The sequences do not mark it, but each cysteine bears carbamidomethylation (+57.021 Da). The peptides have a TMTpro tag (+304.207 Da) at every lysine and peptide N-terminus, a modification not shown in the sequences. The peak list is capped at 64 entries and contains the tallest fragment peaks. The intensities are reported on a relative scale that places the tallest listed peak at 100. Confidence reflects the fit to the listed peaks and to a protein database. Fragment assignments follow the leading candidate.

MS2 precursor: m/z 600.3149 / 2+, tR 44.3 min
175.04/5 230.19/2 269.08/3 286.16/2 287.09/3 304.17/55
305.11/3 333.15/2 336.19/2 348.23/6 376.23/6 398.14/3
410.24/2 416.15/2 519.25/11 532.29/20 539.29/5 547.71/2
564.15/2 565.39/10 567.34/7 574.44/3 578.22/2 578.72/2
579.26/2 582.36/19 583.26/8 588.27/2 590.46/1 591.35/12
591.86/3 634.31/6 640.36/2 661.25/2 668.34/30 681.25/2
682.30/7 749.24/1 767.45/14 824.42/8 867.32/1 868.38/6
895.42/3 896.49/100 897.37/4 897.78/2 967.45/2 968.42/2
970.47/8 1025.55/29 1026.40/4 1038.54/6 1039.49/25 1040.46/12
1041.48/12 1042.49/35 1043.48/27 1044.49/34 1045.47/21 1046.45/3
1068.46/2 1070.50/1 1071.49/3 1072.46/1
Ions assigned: 175.04 -> y_1; 304.17 -> y_2; 532.29 -> y_4; 661.25 -> y_5; 824.42 -> y_6; 376.23 -> b_1; 539.29 -> b_2; 668.34 -> b_3; 767.45 -> b_4; 896.49 -> b_5; 1025.55 -> b_6; 287.09 -> y_2-NH3; 348.23 -> a_1; 591.35 -> prec-H2O 2+; 897.37 -> b_5 13C; 1026.40 -> b_6 13C
Interpretation: AYEVEER (confidence 99%)
PTMs: only the fixed ones | Theoretical neutral mass: 1198.6155 Da | Cleavages seen: 6 of 6 | Species: Streptomyces formicae | Residues the ladder does not order: none

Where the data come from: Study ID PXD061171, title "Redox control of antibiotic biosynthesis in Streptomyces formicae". Sample source (organism): Streptomyces formicae. Recorded for this sample: material: whole-cell biomass; medium: SFM agar; time: 5 days growth. Peptides were generated by digestion with trypsin. The measurements used Orbitrap Eclipse as the mass spectrometer and CID for fragmentation. Fragment masses are of low resolution, good to about 0.5 m/z.